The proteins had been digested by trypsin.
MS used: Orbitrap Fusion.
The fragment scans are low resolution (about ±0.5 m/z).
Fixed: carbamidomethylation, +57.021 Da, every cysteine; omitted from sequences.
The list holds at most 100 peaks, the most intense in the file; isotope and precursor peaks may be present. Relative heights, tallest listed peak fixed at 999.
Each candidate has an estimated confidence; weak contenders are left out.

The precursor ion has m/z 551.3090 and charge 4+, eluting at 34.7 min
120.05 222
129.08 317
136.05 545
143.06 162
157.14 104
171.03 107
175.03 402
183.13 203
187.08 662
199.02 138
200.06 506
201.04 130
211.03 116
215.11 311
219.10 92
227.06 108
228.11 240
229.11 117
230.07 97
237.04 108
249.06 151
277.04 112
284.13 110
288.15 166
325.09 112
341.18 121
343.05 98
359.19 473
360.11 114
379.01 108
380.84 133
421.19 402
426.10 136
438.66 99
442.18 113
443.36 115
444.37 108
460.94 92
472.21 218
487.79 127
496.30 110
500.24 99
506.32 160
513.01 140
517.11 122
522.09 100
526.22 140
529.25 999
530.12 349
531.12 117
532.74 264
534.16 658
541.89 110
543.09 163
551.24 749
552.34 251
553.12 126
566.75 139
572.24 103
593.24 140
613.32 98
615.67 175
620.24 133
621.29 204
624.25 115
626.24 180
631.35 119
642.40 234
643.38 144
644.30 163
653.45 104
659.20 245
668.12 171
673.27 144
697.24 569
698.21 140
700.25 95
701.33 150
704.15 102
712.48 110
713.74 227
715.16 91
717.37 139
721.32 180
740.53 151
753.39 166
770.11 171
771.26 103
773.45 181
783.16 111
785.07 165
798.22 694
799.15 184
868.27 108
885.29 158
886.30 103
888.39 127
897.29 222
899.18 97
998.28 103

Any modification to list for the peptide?
None to report.

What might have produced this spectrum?
#1 NLDYKDVLDKLDQLGIAIR 0.99

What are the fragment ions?
immonium Y	136.05
y1	175.03
a2	200.06
b2-NH3	211.03
b2	228.11
y2	288.15
b3-H2O	325.09
y3-H2O	341.18
b3	343.05
y3	359.19
y3 13C	360.11
y4	472.21
y5	529.25
y5 13C	530.12
y11++	621.29
y6	642.40
y7-NH3	753.39
y14++	785.07

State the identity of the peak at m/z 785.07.
m/z 785.07 is y14++: the last 14 residues (DVLDKLDQLGIAIR), charge 2+.

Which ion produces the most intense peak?
For m/z 529.25, the assignment is y5: the last 5 residues (GIAIR), charge 1+.

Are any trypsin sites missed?
The sequence shows 2: after K5 and K10.

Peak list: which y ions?
y1, y2, y3, y4, y5, y6, y11 and y14.